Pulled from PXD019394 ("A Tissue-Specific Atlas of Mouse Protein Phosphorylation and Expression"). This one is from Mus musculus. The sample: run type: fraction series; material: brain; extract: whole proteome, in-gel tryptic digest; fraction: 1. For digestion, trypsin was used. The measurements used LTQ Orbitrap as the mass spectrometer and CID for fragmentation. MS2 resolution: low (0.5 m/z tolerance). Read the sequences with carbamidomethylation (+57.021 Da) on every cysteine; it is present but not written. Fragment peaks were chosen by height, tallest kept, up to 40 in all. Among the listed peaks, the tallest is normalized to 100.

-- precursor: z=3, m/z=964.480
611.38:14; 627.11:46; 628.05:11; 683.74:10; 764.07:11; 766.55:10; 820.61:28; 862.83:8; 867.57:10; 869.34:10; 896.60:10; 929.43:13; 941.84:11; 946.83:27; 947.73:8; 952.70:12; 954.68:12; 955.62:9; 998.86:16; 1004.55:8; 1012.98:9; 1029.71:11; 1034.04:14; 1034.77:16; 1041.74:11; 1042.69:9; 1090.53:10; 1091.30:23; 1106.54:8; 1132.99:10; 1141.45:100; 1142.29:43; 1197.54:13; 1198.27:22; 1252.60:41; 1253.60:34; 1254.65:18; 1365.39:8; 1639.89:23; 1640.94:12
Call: DN(+0.98)GPLITLADEKEELPNSSTPFLFDK (prob. 80%)
Annotation:
611.38:14 b6; 627.11:46 y11 2+; 628.05:11 ?; 683.74:10 y12 2+ or y18-H2O 3+; 764.07:11 b14 2+; 766.55:10 y6; 820.61:28 b15 2+; 862.83:8 ?; 867.57:10 y7; 869.34:10 ?; 896.60:10 b9; 929.43:13 ?; 941.84:11 ?; 946.83:27 ?; 947.73:8 ?; 952.70:12 ?; 954.68:12 y8; 955.62:9 y8 13C; 998.86:16 y17 2+; 1004.55:8 ?; 1012.98:9 b19 2+; 1029.71:11 ?; 1034.04:14 y18 2+; 1034.77:16 ?; 1041.74:11 y9; 1042.69:9 y9 13C; 1090.53:10 y19 2+; 1091.30:23 ?; 1106.54:8 ?; 1132.99:10 ?; 1141.45:100 y20 2+; 1142.29:43 ?; 1197.54:13 y21 2+; 1198.27:22 ?; 1252.60:41 y11; 1253.60:34 y11 13C; 1254.65:18 ?; 1365.39:8 ?; 1639.89:23 b15; 1640.94:12 b15 13C